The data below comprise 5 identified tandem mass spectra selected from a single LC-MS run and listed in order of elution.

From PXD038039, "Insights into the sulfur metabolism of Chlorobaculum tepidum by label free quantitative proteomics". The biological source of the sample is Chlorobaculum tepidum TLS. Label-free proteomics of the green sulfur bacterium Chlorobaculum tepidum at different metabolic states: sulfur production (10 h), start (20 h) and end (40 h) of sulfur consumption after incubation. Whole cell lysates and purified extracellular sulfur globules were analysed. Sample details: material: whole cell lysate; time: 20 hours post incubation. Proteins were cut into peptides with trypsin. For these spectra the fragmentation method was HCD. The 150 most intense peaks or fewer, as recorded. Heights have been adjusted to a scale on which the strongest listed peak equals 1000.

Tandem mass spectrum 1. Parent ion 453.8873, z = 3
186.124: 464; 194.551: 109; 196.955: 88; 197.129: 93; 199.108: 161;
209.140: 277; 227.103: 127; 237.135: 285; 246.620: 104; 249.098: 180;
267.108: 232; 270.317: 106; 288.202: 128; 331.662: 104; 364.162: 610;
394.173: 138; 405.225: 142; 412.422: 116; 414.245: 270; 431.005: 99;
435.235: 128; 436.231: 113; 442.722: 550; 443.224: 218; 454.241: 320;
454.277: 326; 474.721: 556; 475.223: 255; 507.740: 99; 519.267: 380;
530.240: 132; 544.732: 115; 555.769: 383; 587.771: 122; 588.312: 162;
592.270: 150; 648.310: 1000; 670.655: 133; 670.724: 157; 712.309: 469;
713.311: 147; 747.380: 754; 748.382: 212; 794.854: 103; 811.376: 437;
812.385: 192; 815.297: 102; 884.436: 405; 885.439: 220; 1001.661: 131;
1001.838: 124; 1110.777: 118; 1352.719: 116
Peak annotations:
m/z 712.309: y5
m/z 811.376: y6 +V
m/z 474.721: y7^2 +H
m/z 587.771: y9^2 +PE
m/z 186.124: b2 +GK
m/z 405.225: y3-64
m/z 519.267: y4-64
m/z 648.310: y5-64
m/z 747.380: y6-64
m/z 884.436: y7-64
m/z 442.722: y7-64^2
m/z 530.240: y8-18^2
m/z 555.769: y9-64^2
m/z 364.162: internal-PEH
m/z 592.270: internal-PEHVE
m/z 443.224: y7-64^2 isotope
m/z 475.223: y7^2 isotope
m/z 713.311: y5 isotope
m/z 748.382: y6-64 isotope
m/z 812.385: y6 isotope
m/z 885.439: y7-64 isotope
Peptide candidates: {"GKPEHVENFM(ox)R": "probable, 90%"}
Formula: C58H90N18O18S; Cleavages seen: 4 of 10; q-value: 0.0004; Protein match: Glutamate synthase [NADPH] large chain (gltB, Q8KFC6); Protein positions: 1165-1175

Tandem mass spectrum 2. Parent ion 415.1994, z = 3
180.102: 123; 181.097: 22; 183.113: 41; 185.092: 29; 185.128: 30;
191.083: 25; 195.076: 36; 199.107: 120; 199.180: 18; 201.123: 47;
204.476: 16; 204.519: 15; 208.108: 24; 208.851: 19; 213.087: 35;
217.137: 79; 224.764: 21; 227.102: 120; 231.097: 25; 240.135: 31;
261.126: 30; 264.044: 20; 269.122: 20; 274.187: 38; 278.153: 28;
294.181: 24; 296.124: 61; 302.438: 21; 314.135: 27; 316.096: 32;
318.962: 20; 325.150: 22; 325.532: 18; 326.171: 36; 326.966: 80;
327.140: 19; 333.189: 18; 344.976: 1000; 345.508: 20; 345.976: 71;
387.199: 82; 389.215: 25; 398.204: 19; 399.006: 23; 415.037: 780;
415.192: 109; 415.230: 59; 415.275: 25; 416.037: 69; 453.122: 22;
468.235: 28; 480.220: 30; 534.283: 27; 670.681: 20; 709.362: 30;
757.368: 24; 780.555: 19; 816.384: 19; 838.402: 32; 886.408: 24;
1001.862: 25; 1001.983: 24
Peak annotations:
m/z 278.153: y2 +MK
m/z 208.108: y3^2 +H
m/z 757.368: y6 +VNE
m/z 886.408: y7 +E
m/z 261.126: b2 +LM(ox)
m/z 294.181: b3-64
Peptide candidates: {"LM(ox)PEVNEHMK": "probable, 90%"}
Formula: C52H86N14O17S2; Cleavages seen: 5 of 9; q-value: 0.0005; Protein match: arsenite-transporting ATPase (CT1939, Q8KB52); Protein positions: 182-191

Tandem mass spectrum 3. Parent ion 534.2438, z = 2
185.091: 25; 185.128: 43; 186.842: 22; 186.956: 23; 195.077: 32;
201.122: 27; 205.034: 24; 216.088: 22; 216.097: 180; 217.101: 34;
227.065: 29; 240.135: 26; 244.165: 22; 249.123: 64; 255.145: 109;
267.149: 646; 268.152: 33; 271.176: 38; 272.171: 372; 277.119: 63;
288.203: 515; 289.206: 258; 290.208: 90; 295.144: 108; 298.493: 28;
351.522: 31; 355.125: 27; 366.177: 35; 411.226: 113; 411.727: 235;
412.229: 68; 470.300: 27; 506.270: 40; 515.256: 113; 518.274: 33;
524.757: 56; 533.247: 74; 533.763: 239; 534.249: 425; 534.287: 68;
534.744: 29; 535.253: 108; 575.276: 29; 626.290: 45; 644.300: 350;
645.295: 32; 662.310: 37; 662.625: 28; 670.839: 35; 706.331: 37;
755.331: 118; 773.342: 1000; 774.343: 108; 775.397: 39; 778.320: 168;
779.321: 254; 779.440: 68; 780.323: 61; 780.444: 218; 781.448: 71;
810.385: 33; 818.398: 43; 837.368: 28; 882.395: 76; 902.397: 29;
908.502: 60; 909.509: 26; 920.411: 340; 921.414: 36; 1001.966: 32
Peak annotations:
m/z 272.171: y2 +PR
m/z 515.256: y4 +NE
m/z 644.300: y5 +E
m/z 773.342: y6 +E
m/z 920.411: y7 +F
m/z 295.144: b2 +FF
m/z 255.145: y2-17
m/z 626.290: y5-18
m/z 755.331: y6-18
m/z 902.397: y7-18
m/z 267.149: a2
m/z 249.123: internal-FE-28
m/z 277.119: internal-FE
m/z 268.152: a2 isotope
m/z 774.343: y6 isotope
m/z 921.414: y7 isotope
Peptide candidates: {"FFEENEPR": "secure, 99%"}
Formula: C48H66N12O16; Cleavages seen: 5 of 7; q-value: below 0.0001; Protein match: CBS domain protein (CT2000, Q8KAZ8); Protein positions: 383-390

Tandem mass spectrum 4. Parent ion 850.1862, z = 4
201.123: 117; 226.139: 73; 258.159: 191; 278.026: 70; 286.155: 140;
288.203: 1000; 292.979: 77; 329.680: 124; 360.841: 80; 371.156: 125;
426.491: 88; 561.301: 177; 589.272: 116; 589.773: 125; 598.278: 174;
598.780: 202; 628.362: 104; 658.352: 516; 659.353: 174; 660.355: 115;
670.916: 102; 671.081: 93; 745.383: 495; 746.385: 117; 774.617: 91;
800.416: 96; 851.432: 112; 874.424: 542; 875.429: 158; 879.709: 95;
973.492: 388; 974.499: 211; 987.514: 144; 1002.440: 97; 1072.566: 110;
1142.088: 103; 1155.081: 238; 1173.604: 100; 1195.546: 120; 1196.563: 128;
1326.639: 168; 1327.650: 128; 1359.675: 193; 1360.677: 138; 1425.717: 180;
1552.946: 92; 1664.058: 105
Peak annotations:
m/z 288.203: y2 +LR
m/z 561.301: y5 +SAD
m/z 658.352: y6 +P
m/z 329.680: y6^2
m/z 745.383: y7 +S
m/z 874.424: y8 +E
m/z 973.492: y9 +V
m/z 1072.566: y10 +V
m/z 1173.604: y11 +T
m/z 1359.675: y13 +GE
m/z 286.155: b2 +WV
m/z 1326.639: b13
m/z 1425.717: b14 +V
m/z 1195.546: b12-18
m/z 598.278: b12-18^2
m/z 1155.081: b23-17^2
m/z 258.159: a2
m/z 201.123: internal-LS
m/z 371.156: internal-PSAD
m/z 598.780: b12-18^2 isotope
m/z 659.353: y6 isotope
m/z 660.355: y6 2nd isotope
m/z 746.385: y7 isotope
m/z 875.429: y8 isotope
m/z 974.499: y9 isotope
m/z 1327.650: b13 isotope
m/z 1360.677: y13 isotope
Peptide candidates: {"WVSTGHTQGASTIVLSGLDKGETVVESPSADLR": "probable, 90%"}
Formula: C146H237N41O52; Cleavages seen: 12 of 32; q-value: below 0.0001; Protein match: Multidrug resistance protein MdtA-like C-terminal permuted SH3 domain-containing protein (CT2048, Q8KAV3); Protein positions: 119-151

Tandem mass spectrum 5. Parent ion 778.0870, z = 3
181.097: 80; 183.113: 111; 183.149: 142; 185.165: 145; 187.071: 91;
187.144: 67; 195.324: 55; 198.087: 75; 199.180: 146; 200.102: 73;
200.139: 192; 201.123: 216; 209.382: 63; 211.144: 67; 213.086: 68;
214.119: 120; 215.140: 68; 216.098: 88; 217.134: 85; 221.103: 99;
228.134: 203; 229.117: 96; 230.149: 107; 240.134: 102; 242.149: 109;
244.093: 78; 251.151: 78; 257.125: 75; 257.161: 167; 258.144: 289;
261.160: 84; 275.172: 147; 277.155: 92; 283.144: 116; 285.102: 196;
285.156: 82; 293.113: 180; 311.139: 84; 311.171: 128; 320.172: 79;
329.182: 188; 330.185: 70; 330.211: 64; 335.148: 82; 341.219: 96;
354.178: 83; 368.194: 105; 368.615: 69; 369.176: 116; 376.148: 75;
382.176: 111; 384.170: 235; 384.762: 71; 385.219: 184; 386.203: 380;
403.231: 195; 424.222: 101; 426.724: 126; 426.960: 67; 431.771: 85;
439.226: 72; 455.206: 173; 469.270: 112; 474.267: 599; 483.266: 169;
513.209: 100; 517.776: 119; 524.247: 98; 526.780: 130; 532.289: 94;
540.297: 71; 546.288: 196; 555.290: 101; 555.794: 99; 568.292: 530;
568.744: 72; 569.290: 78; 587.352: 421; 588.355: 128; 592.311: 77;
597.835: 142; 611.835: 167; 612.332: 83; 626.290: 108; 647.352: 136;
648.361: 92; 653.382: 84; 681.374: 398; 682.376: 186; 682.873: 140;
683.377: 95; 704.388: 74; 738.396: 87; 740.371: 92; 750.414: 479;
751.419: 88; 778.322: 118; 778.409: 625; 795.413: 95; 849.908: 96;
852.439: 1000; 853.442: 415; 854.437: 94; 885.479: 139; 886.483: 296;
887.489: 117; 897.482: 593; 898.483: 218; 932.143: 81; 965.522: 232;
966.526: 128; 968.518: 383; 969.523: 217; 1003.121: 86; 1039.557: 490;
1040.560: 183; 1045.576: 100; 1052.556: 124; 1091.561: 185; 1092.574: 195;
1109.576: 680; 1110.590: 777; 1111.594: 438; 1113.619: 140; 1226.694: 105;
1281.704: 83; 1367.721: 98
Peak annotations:
m/z 275.172: y2 +QK
m/z 403.231: y3 +Q
m/z 474.267: y4 +A
m/z 587.352: y5 +L
m/z 750.414: y6 +Y
m/z 897.482: y7 +F
m/z 968.518: y8 +A
m/z 1039.557: y9 +A
m/z 1110.590: y10 +A
m/z 1367.721: y13 +SGI
m/z 285.102: b2 +M(ox)H
m/z 384.170: b3 +V
m/z 455.206: b4 +A
m/z 568.292: b5 +I
m/z 681.374: b6 +I
m/z 738.396: b7 +G
m/z 795.413: b8 +G
m/z 852.439: b9 +G
m/z 426.724: b9^2
m/z 965.522: b10 +I
m/z 483.266: b10^2
m/z 1052.556: b11 +S
m/z 526.780: b11^2
m/z 1109.576: b12 +G
m/z 555.290: b12^2
m/z 611.835: b13^2 +I
m/z 647.352: b14^2 +A
m/z 257.161: y2-18
m/z 258.144: y2-17
m/z 385.219: y3-18
m/z 386.203: y3-17
m/z 221.103: b2-64
m/z 320.172: b3-64
m/z 517.776: b11-18^2
m/z 1045.576: b12-64
m/z 1091.561: b12-18
m/z 546.288: b12-18^2
m/z 540.297: a5
m/z 653.382: a6
m/z 183.113: internal-IS-18
m/z 200.102: internal-AQ
m/z 201.123: internal-IS
m/z 214.119: internal-AAA
m/z 228.134: internal-IGG
m/z 242.149: internal-GIA
m/z 257.125: internal-QQ
m/z 277.155: internal-YL
m/z 283.144: internal-FY-28
m/z 285.156: internal-IGGG
m/z 311.139: internal-FY
m/z 329.182: internal-SGIA
m/z 341.219: internal-IIGG
m/z 382.176: internal-AFY
m/z 424.222: internal-FYL
m/z 330.185: internal-SGIA isotope
m/z 555.794: b12^2 isotope
m/z 569.290: b5 isotope
m/z 588.355: y5 isotope
m/z 612.332: b13^2 isotope
m/z 682.376: b6 isotope
m/z 683.377: b6 2nd isotope
m/z 751.419: y6 isotope
m/z 853.442: b9 isotope
m/z 898.483: y7 isotope
m/z 966.526: b10 isotope
m/z 969.523: y8 isotope
m/z 1040.560: y9 isotope
m/z 1092.574: b12-18 isotope
m/z 1111.594: y10 isotope
Peptide candidates: {"M(ox)HVAIIGGGISGIAAAFYLAQQK": "secure, 99%"}
Formula: C106H170N28O29S; Cleavages seen: 20 of 22; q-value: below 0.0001; Protein match: Amine oxidase domain-containing protein (CT1357, Q8KCQ6); Protein positions: 1-23